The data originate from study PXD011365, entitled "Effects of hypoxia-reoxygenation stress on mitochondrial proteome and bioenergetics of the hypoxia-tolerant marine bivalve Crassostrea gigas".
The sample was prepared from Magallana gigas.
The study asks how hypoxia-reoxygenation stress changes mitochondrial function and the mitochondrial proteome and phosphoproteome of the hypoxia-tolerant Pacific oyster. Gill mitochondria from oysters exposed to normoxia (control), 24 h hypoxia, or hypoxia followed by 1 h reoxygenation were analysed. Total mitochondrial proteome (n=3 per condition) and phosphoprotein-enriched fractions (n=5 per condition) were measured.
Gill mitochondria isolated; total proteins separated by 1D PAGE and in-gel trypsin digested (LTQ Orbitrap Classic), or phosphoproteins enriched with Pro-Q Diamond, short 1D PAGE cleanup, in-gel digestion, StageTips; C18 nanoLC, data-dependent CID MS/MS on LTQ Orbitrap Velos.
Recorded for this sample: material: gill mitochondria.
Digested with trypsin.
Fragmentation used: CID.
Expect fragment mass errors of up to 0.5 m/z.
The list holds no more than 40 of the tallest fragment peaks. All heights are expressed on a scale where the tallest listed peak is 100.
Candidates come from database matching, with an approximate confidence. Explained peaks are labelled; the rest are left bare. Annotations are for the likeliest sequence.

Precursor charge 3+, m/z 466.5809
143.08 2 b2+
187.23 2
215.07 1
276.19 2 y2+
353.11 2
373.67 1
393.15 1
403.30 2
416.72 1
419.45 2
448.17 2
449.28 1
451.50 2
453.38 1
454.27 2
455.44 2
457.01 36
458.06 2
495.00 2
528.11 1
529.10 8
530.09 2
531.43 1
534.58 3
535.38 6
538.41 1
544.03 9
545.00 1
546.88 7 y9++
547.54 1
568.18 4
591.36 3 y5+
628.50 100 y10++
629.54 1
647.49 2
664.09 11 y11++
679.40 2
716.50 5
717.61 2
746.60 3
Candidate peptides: {"AAYFLIKDAEEK": 0.99}
Precursor mass error: -2.1 ppm | Share of listed intensity explained: 52% | Organism: Magallana gigas | Residues whose order the peaks leave open: F4-K7, D8-E10, E11-K12